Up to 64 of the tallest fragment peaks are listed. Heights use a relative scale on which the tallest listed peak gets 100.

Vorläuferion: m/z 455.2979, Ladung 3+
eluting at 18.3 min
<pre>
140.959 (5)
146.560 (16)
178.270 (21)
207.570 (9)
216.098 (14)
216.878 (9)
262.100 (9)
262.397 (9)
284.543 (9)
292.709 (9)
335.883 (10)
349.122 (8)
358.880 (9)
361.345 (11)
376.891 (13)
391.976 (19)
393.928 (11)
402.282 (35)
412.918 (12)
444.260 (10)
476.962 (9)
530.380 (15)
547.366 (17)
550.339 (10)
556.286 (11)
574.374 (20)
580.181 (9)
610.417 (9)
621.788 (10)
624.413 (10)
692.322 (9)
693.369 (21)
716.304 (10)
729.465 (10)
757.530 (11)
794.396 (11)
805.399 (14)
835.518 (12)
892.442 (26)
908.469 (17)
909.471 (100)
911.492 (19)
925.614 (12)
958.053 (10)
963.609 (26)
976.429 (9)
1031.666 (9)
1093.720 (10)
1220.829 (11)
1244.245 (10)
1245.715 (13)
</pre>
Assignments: 402.28: c4 | 530.38: c5 | 547.37: c11(2+) | 574.37: b12(2+) | 624.41: b6-17 | 757.53: c7 | 835.52: z9 | 925.61: c9 | 963.61: z10 | 1093.72: c11
Putative IDs:
#1 KAKGKKVAPAPAVV 90%
Elemental formula: C63H114N18O15
Theoretical neutral mass: 1362.8711 Da
Precursor error: +0.6 ppm
Share of listed intensity explained: 23%
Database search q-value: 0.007
Protein match: Large ribosomal subunit protein eL8 (RPL7A, P62424)
Location: 6-19
Taxon: Homo sapiens
Order not fixed by the main ion series: K1-G4, K6-V7, A8-P9, A10-P11

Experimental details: This one is from Homo sapiens. The study profiles HLA class I and class II (HLA-DR) ligandomes of primary acute myeloid leukemia tumor samples and two AML cell lines to look for endogenous neoantigens from recurrent shared mutations such as NPM1. Thirteen patient PBMC samples were each measured three times with complementary acquisition methods on an Orbitrap Elite, and the cell lines were measured on a Fusion Lumos. The sample: clinical group: acute myeloid leukemia; extract: HLA-bound peptides (immunoprecipitation). Digestion: none; peptides measured without protease treatment. Fragmentation was carried out by EThcD.